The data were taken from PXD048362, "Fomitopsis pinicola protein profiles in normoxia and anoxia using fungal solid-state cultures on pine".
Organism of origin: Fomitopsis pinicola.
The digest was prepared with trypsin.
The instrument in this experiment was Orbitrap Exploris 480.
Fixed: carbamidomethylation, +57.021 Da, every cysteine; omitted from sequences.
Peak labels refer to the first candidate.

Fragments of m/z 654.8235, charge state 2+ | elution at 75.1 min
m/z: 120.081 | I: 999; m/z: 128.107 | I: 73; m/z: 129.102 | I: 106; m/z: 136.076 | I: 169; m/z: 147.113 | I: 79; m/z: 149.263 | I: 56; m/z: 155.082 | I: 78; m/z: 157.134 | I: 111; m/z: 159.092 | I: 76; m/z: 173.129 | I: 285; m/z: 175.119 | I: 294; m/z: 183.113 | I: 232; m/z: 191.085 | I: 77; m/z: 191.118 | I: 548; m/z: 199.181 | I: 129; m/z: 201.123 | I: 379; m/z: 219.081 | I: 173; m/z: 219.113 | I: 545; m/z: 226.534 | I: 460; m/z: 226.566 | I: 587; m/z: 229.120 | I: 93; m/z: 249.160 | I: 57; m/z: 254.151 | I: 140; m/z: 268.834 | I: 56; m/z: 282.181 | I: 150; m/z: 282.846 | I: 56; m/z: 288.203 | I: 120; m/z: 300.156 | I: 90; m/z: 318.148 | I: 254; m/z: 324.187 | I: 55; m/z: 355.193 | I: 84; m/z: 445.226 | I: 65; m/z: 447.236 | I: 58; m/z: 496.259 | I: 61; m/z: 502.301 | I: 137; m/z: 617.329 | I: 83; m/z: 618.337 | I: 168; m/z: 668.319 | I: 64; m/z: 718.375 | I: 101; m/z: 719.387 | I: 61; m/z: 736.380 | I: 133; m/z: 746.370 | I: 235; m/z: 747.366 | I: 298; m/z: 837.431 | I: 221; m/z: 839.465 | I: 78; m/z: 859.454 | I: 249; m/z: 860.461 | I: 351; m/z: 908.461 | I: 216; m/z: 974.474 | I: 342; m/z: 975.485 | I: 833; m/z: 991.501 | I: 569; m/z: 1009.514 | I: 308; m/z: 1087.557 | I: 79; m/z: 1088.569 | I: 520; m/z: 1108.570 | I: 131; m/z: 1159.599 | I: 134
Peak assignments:
mz,ion
175.119,y(1) +R
288.203,y(2) +L
736.380,y(5) +FWD
837.431,y(6) +T
991.501,y(8) +PG
496.259,y(8)++
219.081,b(2) +M[+15.9949]A
318.148,b(3) +V
718.375,y(5)-H2O
974.474,y(8)-NH3
155.082,b(2)-CH4SO
254.151,b(3)-CH4SO
191.085,a(2)
120.081,immonium F
159.092,immonium W
What it could be:
- M[+15.9949]AVPGTFWDLR	very high
Modifications: oxidation on M1
Molecular formula: C60H89N15O16S
Monoisotopic mass: 1307.6332 Da
Precursor error: -0.6 ppm
Measured neutral mass: 1307.632 Da
Order not shown by the fragments: M1-A2, P4-G5, F7-D9
Likely interfering peptide: FAIDLEDEVVR, 2+, precursor 653.34. Ions: b(2) 219.113, y(4) 502.301, y(5) 617.329, y(6) 746.370, y(7) 859.454